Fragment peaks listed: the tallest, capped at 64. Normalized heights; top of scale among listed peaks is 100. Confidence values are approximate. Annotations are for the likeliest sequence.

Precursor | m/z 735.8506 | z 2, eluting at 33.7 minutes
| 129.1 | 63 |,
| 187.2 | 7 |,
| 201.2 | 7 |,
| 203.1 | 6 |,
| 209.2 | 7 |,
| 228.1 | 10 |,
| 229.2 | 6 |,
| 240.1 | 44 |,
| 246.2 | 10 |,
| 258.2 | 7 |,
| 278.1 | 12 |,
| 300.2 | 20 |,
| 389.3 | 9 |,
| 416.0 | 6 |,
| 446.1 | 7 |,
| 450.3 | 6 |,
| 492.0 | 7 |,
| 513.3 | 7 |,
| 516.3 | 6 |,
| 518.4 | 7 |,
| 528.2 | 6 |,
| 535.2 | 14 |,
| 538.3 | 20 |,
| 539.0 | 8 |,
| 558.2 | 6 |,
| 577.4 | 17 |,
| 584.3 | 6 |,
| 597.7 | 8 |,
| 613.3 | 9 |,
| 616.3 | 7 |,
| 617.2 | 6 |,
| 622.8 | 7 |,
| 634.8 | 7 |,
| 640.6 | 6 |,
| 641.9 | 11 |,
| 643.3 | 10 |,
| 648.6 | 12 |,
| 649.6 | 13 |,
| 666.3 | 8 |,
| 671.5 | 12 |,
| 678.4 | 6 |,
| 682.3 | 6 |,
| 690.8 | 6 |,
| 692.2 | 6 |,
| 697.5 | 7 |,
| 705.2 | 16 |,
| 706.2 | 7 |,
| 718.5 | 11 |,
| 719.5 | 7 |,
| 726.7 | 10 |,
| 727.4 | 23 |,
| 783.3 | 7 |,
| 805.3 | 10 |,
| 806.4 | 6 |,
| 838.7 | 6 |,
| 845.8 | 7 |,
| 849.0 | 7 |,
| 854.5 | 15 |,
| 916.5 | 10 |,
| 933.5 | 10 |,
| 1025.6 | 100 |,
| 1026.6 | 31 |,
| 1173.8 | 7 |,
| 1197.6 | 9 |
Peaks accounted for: y2 +MK 278.1; y4 +PY 538.3; y5 +Q 666.3; y8 +PFD 1025.6; y8^2 513.3; y9^2 +K 577.4; y10^2 +E 641.9; b4 446.1; b7 +PFD 805.3; b8 +Q 933.5; y1-18 129.1; b3-18 300.2; b8-17 916.5; p-18^2 726.7; b7 M+1 806.4; y8 M+1 1026.6
Match: TSEKPFDQPYMK
Probability: 0.99
Matched intensity: 44%
Bonds covered: 6 of 11
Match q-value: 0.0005
Order taken from the database: T1-S2, P5-D7, P9-Y10, M11-K12

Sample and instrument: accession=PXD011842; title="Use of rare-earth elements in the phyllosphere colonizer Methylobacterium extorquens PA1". The analysed material came from Methylorubrum extorquens PA1. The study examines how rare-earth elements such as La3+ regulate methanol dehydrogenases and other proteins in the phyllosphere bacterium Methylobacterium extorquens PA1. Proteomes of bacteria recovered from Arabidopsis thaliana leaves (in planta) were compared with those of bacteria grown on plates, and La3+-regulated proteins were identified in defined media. Sample conditions: strain: PA1; material: bacterial cells. Proteins were subjected to digestion with trypsin. Measured on Orbitrap Fusion (HCD). Fragment m/z values are accurate only to about 0.5.